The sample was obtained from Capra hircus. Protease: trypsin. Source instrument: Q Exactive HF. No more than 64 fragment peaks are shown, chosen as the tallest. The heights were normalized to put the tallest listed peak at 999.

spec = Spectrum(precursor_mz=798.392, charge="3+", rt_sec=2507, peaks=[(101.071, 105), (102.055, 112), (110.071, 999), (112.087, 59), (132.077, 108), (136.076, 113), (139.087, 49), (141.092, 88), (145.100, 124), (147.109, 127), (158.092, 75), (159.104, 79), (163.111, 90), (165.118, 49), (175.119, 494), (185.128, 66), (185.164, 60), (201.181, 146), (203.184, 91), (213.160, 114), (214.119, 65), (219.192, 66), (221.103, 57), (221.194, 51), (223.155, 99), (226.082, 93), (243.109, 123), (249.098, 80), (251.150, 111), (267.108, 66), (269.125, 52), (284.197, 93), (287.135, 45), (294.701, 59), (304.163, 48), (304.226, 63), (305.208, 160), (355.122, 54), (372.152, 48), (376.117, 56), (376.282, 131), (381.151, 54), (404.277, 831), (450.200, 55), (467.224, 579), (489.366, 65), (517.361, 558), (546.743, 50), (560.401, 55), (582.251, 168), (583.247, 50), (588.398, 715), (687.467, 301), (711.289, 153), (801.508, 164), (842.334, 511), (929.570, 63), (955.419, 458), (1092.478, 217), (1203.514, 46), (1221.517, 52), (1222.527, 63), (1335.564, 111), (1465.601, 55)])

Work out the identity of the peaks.
110.071,imm H
404.277,b(1)
588.398,b(3)
467.224,y(3)
517.361,b(2)
842.334,y(6)
175.119,y(1)
955.419,y(7)
687.467,b(4)
1092.478,y(8)
582.251,y(4)
801.508,b(5)
711.289,y(5)
376.282,a(1)
243.109,internal NQ
136.076,imm Y
102.055,imm E
251.150,internal HL
1335.564,y(10)
101.071,imm Q
223.155,internal HL-CO
284.197,internal LAV
249.098,internal EH-H2O
158.092,y(1)-NH3
185.128,internal LA
267.108,internal EH
489.366,a(2)
214.119,internal VN
1222.527,y(9) M+1
929.570,b(6)
112.087,imm R-NH3
376.117,internal MED
450.200,y(3)-NH3
560.401,a(3)
381.151,internal NEH
1221.517,y(9)
546.743,y(8) 2+
304.163,y(2)
372.152,internal NQE
1203.514,y(9)-H2O
287.135,y(2)-NH3

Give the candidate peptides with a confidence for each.
[iTRAQ8plex]-VLAVNQENEHLMEDYER (0.99)

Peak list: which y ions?
y1, y2, y3, y4, y5, y6, y7, y8, y9 and y10.